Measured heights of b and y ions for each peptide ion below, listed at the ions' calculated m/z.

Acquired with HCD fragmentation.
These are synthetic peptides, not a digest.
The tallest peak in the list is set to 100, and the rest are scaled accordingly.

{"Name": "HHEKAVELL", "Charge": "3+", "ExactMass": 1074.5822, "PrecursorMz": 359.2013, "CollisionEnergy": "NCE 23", "msms": [[132.102,100,"y1"],[245.186,7,"y2"],[266.635,2,"b4²⁺"],[275.125,17,"b2"],[302.154,4,"b5²⁺"],[351.688,15,"b6²⁺"],[404.168,5,"b3"],[416.209,73,"b7²⁺"],[472.751,77,"b8²⁺"],[532.263,6,"b4"],[603.300,5,"b5"],[702.368,8,"b6"],[831.411,12,"b7"]]}

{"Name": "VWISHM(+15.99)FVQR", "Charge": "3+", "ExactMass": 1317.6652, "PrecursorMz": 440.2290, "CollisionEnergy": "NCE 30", "msms": [[175.119,25,"y1"],[286.155,41,"b2"],[303.178,16,"y2"],[402.246,19,"y3"],[417.208,86,"y6²⁺"],[460.724,100,"y7²⁺"],[486.271,2,"b4"],[508.755,7,"b8²⁺"],[517.266,70,"y8²⁺"],[549.314,46,"y4"],[610.306,42,"y9²⁺"],[696.350,50,"y5"],[833.409,14,"y6"],[920.441,42,"y7"]]}

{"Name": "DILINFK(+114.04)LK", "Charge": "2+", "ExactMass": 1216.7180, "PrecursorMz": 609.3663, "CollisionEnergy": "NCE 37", "msms": [[147.113,10,"y1"],[229.118,100,"b2"],[260.197,8,"y2"],[342.202,30,"b3"],[502.335,38,"y3"],[649.403,29,"y4"],[763.446,80,"y5"],[876.530,50,"y6"],[989.614,31,"y7"]]}

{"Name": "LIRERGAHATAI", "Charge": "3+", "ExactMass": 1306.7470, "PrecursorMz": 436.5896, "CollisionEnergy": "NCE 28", "msms": [[132.102,61,"y1"],[203.139,39,"y2"],[304.187,3,"y3"],[467.272,53,"b8²⁺"],[502.791,37,"b9²⁺"],[553.315,71,"b10²⁺"],[588.833,100,"b11²⁺"],[597.839,7,"y11²⁺"]]}

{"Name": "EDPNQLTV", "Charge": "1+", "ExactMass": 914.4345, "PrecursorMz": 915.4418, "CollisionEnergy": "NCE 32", "msms": [[118.086,3,"y1"],[219.134,12,"y2"],[245.077,21,"b2"],[342.130,6,"b3"],[456.173,27,"b4"],[460.277,12,"y4"],[574.320,6,"y5"],[584.231,100,"b5"],[671.372,59,"y6"],[697.315,89,"b6"],[798.363,18,"b7"]]}

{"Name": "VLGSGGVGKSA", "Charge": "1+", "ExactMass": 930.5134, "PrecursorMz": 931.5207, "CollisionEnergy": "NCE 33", "msms": [[213.160,16,"b2"],[270.181,10,"b3"],[305.182,36,"y3"],[357.213,4,"b4"],[362.203,77,"y4"],[414.235,8,"b5"],[461.272,22,"y5"],[471.256,58,"b6"],[518.293,32,"y6"],[570.325,38,"b7"],[575.315,43,"y7"],[627.346,17,"b8"],[662.347,23,"y8"],[719.368,100,"y9"],[755.441,40,"b9"],[842.473,57,"b10"]]}

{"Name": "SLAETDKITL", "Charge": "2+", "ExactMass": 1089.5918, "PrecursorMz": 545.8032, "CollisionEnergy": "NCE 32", "msms": [[132.102,29,"y1"],[201.123,100,"b2"],[233.150,38,"y2"],[272.160,28,"b3"],[401.203,5,"b4"],[474.329,9,"y4"],[480.256,5,"b9²⁺"],[502.251,3,"b5"],[589.356,9,"y5"],[617.278,6,"b6"],[690.403,36,"y6"],[745.373,6,"b7"],[819.446,21,"y7"],[858.457,27,"b8"],[890.483,54,"y8"],[959.504,9,"b9"]]}

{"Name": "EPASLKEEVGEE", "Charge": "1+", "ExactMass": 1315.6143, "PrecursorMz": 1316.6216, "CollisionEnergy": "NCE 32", "msms": [[385.172,22,"b4"],[498.256,39,"b5"],[626.351,33,"b6"],[755.393,100,"b7"],[819.373,91,"y7"],[884.436,96,"b8"],[983.504,57,"b9"],[1040.526,17,"b10"],[1187.579,28,"y11"]]}

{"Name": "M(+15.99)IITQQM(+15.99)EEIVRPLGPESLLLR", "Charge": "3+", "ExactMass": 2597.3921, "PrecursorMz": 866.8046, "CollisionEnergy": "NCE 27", "msms": [[175.119,2,"y1"],[261.127,35,"b2"],[374.211,38,"b3"],[475.258,4,"b4"],[603.317,2,"b5"],[625.883,10,"y11²⁺"],[675.417,4,"y12²⁺"],[731.959,9,"y13²⁺"],[752.879,3,"b12²⁺"],[796.480,8,"y14²⁺"],[801.405,2,"b13²⁺"],[857.947,10,"b14²⁺"],[861.001,4,"y15²⁺"],[884.520,2,"y8"],[934.519,15,"y16²⁺"],[998.548,27,"y17²⁺"],[1062.578,30,"y18²⁺"],[1094.657,3,"y10"],[1113.102,100,"y19²⁺"],[1169.644,61,"y20²⁺"],[1226.186,2,"y21²⁺"]]}

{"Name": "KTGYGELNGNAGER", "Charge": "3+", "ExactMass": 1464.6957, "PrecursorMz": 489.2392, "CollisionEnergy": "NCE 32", "msms": [[175.119,25,"y1"],[216.614,3,"y4²⁺"],[230.150,4,"b2"],[287.171,2,"b3"],[304.162,13,"y2"],[318.653,2,"b6²⁺"],[361.183,81,"y3"],[432.220,79,"y4"],[450.235,13,"b4"],[460.727,3,"b9²⁺"],[507.256,18,"b5"],[546.263,32,"y5"],[603.284,79,"y6"],[636.299,100,"b6"],[717.327,56,"y7"],[749.383,29,"b7"],[830.411,7,"y8"],[863.426,5,"b8"],[920.447,5,"b9"],[1034.490,2,"b10"]]}

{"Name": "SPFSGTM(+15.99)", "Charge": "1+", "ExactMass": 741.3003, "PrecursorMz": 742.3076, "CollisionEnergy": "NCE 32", "msms": [[166.053,96,"y1"],[185.092,93,"b2"],[267.101,80,"y2"],[324.122,29,"y3"],[332.160,100,"b3"],[411.154,69,"y4"],[419.193,62,"b4"],[476.214,38,"b5"],[558.223,15,"y5"],[577.262,24,"b6"],[655.276,45,"y6"]]}